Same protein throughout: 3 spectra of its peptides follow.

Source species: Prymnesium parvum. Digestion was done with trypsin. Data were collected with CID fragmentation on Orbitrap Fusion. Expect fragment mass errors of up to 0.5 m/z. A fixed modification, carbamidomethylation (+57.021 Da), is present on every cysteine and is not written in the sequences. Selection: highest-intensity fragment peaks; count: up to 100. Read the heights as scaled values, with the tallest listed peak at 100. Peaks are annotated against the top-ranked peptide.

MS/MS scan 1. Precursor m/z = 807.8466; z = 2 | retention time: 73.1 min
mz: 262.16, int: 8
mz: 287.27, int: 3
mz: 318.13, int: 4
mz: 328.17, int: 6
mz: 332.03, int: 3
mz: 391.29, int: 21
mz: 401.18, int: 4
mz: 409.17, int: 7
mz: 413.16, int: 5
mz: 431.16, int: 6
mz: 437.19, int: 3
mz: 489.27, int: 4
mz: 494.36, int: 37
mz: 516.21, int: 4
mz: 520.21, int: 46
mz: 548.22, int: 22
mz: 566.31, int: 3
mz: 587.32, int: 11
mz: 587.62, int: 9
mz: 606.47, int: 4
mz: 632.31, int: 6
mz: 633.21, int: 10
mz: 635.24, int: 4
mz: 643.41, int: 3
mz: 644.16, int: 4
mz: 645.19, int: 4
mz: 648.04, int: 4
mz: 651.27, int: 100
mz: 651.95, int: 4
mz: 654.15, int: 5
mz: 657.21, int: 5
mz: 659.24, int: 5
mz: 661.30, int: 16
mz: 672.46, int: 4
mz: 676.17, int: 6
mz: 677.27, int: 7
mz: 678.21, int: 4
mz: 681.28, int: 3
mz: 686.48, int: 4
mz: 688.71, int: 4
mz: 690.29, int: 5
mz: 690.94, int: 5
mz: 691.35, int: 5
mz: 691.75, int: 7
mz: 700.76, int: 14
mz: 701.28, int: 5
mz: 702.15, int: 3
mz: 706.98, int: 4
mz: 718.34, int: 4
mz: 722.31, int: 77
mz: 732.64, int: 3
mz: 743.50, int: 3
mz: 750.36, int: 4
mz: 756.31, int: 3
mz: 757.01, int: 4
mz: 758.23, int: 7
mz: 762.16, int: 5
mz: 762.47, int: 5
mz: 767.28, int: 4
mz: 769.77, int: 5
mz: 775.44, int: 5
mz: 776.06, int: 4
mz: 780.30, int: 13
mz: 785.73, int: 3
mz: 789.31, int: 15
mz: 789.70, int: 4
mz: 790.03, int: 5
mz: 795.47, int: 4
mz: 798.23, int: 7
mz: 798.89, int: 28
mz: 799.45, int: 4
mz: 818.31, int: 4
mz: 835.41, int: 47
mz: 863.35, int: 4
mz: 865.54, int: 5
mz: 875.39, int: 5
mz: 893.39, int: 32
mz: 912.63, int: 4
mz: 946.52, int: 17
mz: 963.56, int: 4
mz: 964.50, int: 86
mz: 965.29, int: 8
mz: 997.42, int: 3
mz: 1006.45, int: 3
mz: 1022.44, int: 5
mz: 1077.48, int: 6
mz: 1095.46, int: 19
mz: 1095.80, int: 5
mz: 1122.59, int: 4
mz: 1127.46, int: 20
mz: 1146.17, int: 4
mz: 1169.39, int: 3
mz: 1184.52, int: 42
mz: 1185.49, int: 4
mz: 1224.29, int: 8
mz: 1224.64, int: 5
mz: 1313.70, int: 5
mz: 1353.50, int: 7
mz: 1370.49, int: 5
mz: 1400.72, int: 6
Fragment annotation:
262.16	y2
391.29	y3
520.21	y4
722.31	y6
835.41	y7
964.50	y8
1127.46	y9
1184.52	y10
700.76	y12(2+)
431.16	b4
780.30	b7
893.39	b8
1095.46	b10
1224.64	b11
1353.50	b12
413.16	b4-H2O
633.21	b6-H2O
875.39	b8-H2O
1077.48	b10-H2O
651.27	y5 or b6
946.52	y8-H2O or b9-H2O
798.89	p-H2O(2+)
1185.49	y10 isotope
Assignment: VDSEGYELAMEESR (99%)

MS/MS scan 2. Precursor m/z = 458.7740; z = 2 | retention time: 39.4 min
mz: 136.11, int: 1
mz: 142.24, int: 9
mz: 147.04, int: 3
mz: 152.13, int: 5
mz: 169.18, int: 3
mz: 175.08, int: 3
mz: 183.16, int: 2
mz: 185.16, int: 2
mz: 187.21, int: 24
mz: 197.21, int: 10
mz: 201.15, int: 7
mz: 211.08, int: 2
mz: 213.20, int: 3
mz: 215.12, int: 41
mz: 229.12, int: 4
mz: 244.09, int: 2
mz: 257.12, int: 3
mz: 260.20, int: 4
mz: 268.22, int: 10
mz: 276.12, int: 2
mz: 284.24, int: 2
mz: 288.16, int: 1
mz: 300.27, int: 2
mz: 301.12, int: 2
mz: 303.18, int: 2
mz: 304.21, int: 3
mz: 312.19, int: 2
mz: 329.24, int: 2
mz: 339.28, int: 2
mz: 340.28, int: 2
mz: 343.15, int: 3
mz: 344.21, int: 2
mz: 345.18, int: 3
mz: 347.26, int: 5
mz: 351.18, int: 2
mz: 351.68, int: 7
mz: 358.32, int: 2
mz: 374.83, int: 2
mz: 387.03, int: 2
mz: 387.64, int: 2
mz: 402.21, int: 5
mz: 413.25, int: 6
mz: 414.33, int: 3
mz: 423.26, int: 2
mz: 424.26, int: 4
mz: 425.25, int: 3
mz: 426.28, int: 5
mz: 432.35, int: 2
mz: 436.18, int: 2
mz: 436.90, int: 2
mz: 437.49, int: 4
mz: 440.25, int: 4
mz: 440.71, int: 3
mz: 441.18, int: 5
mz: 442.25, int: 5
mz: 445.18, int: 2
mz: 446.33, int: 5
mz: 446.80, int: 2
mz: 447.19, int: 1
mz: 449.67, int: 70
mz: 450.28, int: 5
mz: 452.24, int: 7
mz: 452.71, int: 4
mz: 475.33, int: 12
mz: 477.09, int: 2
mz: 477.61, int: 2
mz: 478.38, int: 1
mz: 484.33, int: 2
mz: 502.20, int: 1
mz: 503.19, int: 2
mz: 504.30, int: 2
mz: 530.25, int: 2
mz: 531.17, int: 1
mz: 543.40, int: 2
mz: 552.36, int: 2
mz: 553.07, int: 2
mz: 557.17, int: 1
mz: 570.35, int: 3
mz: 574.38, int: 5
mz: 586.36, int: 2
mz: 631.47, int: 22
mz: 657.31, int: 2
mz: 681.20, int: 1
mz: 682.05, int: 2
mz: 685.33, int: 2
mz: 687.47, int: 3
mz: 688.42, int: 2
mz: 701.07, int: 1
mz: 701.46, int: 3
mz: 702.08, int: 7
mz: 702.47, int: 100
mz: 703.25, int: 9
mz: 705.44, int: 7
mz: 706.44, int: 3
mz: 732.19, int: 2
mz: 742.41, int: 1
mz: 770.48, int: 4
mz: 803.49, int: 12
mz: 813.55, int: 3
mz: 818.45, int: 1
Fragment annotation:
260.20	y2
347.26	y3
475.33	y4
574.38	y5
631.47	y6
702.47	y7
803.49	y8
215.12	b2
343.15	b4
442.25	b5
570.35	b6
657.31	b7
770.48	b8
197.21	b2-H2O
268.22	b3-H2O
424.26	b5-H2O
187.21	a2
449.67	p-H2O(2+)
Assignment: LTAGVQSLK (99%)

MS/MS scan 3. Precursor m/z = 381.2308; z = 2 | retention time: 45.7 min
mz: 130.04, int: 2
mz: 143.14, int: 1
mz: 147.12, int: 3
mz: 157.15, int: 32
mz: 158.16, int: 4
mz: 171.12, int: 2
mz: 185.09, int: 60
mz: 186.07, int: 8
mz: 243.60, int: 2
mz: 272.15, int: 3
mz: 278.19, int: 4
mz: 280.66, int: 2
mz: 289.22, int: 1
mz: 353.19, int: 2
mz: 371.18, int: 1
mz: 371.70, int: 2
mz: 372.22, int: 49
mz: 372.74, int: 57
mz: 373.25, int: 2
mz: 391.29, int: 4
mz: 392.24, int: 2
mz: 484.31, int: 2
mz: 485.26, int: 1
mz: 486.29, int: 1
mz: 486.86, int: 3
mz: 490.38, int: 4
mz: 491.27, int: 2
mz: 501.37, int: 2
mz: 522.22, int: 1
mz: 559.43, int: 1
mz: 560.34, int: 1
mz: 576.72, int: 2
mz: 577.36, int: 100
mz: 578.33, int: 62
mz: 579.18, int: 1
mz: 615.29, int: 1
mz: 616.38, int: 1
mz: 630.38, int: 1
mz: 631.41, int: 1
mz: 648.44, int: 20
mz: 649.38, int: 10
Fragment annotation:
147.12	y1
278.19	y2
391.29	y3
490.38	y4
577.36	y5
648.44	y6
185.09	b2
272.15	b3
353.19	b4-H2O
157.15	a2
372.22	p-H2O(2+)
649.38	y6 isotope
Assignment: LASVLMK (99%)

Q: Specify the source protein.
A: Alanine--tRNA ligase (AB1Y20_018732, A0AB34JSZ8).

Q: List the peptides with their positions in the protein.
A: LASVLMK (360-366), VDSEGYELAMEESR (550-563), LTAGVQSLK (918-926).

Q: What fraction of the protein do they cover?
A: covered=30; length=1061 residues; coverage=3%